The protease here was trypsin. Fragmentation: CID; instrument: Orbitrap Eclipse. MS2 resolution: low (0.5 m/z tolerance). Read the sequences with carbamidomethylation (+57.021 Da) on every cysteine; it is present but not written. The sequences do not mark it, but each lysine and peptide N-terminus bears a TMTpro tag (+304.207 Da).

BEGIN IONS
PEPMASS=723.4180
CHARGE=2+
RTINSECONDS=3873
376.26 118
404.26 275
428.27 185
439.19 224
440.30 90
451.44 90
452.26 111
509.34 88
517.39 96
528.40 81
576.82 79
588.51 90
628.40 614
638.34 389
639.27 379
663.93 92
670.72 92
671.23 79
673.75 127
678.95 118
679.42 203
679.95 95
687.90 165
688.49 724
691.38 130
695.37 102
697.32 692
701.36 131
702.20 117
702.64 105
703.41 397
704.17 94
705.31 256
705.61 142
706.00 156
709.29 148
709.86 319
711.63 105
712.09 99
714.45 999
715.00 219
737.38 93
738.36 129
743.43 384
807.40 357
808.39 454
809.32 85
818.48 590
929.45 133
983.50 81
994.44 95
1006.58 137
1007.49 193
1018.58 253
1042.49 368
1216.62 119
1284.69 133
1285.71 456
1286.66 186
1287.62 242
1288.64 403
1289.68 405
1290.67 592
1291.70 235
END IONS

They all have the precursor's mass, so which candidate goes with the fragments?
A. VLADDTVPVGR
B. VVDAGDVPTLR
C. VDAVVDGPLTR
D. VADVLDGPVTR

Answer: A, VLADDTVPVGR.

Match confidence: 99%
Peaks accounted for: 714.45 (precursor-H2O²⁺); 628.40 (y6); 818.48 (b5); 703.41 (b4); 743.43 (y7); 1042.49 (y10); 404.26 (b1); 1018.58 (b7); 428.27 (y4); 929.45 (y9); 376.26 (a1); 517.39 (b2); 588.51 (b3)